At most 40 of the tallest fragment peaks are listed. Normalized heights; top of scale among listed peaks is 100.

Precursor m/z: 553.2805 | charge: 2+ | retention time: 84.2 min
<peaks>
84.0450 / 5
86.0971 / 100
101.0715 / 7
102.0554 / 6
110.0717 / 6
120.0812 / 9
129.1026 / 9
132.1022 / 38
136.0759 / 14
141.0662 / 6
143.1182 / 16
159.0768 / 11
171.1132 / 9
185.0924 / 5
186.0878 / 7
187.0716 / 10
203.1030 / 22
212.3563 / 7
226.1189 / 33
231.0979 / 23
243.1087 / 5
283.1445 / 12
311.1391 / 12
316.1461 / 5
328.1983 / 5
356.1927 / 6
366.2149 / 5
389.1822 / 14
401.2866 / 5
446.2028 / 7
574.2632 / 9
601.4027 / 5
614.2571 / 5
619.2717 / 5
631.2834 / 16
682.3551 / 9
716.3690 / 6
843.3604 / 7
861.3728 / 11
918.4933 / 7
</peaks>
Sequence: TEPQYGQGIL
Certainty: 0.90
PTMs: none
Theoretical neutral mass: 1104.5451 Da
Share of listed intensity explained: 72%
Cleavages seen: 4 of 9
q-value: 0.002
Protein: Fatty acid synthase (FASN, P49327)
Protein positions: 1363-1372
Organism: Homo sapiens
Precursor neutral mass: 1104.546 Da
Residues the ladder does not order: T1-E2, P3-Y5, G6-G8
Annotation:
m/z 132.1022: y1
m/z 231.0979: b2
m/z 619.2717: b5
m/z 861.3728: b8
m/z 843.3604: b8-H2O
m/z 203.1030: a2
m/z 143.1182: GI-CO internal
m/z 171.1132: GI internal
m/z 186.0878: GQ internal
m/z 226.1189: PQ internal
m/z 243.1087: GQG internal
m/z 356.1927: GQGI internal
m/z 389.1822: PQY internal
m/z 446.2028: PQYG internal
m/z 574.2632: PQYGQ internal
m/z 631.2834: PQYGQG internal
m/z 84.0450: imm. E-H2O
m/z 86.0971: imm. L/I
m/z 101.0715: imm. Q
m/z 102.0554: imm. E
m/z 136.0759: imm. Y

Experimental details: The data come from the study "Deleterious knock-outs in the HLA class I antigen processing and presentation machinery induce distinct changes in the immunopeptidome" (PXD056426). Organism(s): Homo sapiens. Sample conditions: strain: HAP1; material: cultured cells; extract: HLA class I immunopeptides (W6/32 immunoprecipitation). These peptides were analyzed without prior protease digestion. Tandem mass spectra were obtained on Q Exactive HF by means of HCD fragmentation.